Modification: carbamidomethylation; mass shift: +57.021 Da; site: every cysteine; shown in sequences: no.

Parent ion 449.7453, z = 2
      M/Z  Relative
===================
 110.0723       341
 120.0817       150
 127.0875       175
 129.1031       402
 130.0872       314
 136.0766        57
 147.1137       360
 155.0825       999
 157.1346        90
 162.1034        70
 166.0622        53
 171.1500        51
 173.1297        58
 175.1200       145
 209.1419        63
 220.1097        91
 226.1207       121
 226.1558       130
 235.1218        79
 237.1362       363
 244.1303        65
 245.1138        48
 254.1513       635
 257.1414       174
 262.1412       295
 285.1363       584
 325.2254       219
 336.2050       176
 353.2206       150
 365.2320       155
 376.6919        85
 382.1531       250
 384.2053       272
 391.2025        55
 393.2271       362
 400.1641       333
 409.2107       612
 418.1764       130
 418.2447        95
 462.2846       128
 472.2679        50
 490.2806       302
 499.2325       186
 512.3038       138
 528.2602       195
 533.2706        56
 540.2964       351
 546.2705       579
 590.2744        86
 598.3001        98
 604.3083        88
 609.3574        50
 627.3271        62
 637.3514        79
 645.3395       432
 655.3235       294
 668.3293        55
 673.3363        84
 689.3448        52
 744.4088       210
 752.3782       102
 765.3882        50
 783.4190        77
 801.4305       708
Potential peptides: {"PGVVHFDK": "confident, 99%"}
Theoretical neutral mass: 897.4709 Da
Share of listed intensity explained: 79%
Bond coverage: 7 of 7
From protein: Matrix metalloproteinase-26 (MMP26, Q9NRE1)
Residues: 182-189
Neutral mass: 897.476 Da
Stretches of unproven order: none
Peak assignments:
Imm-H: 110.0723
Imm-F: 120.0817
a2: 127.0875
y1-H2O: 129.1031
y1-NH3: 130.0872
y1: 147.1137
b2: 155.0825
internal VH-CO: 209.1419
a3: 226.1558
internal VH: 237.1362
y2-H2O: 244.1303
y2-NH3: 245.1138
b3: 254.1513
internal HF-CO: 257.1414
y2: 262.1412
internal HF: 285.1363
a4: 325.2254
internal VVH: 336.2050
b4: 353.2206
b7^2: 376.6919
internal VHF: 384.2053
y3-H2O: 391.2025
internal GVVH: 393.2271
internal HFD: 400.1641
y3: 409.2107
a5: 462.2846
b5-H2O: 472.2679
b5: 490.2806
internal VHFD: 499.2325
y4-H2O: 528.2602
y4: 546.2705
a6: 609.3574
y5-H2O: 627.3271
b6: 637.3514
y5: 645.3395
y6: 744.4088
b7: 752.3782
y7-H2O: 783.4190
y7: 801.4305

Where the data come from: Source organism: Homo sapiens. Fragmentation = HCD.